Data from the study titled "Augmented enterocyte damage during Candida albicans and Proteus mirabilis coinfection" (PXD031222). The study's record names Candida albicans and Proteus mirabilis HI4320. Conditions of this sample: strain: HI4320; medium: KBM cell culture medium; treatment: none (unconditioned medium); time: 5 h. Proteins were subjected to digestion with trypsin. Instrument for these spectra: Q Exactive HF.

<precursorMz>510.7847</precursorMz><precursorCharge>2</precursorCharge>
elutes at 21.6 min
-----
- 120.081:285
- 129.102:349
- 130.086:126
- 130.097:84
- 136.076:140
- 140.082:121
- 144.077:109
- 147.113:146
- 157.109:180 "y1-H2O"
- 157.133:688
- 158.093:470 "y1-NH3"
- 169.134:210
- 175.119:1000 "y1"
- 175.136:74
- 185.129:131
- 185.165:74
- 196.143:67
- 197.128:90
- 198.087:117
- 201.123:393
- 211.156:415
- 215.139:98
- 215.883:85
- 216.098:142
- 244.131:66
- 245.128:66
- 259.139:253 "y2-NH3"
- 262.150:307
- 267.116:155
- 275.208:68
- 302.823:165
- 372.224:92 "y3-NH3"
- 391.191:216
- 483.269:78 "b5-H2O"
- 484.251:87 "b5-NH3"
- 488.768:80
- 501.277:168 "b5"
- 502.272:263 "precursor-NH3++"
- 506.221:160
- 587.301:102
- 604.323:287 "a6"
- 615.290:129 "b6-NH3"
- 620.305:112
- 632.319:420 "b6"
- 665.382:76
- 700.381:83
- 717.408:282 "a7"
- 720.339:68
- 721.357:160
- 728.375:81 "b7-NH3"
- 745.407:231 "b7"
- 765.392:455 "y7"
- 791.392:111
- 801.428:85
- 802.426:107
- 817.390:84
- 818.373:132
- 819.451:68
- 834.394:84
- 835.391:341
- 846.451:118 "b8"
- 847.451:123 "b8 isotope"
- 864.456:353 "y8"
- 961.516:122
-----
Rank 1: RVGTSMLTR
ID confidence: 99%
Modified residues: none
Formula: C41H77N15O13S
Share of listed intensity explained: 42%
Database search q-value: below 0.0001
Protein match: GTPase Der (der, B4EZS9)
Residues: 384-392
Species: Proteus mirabilis
Precursor neutral mass: 1019.555 Da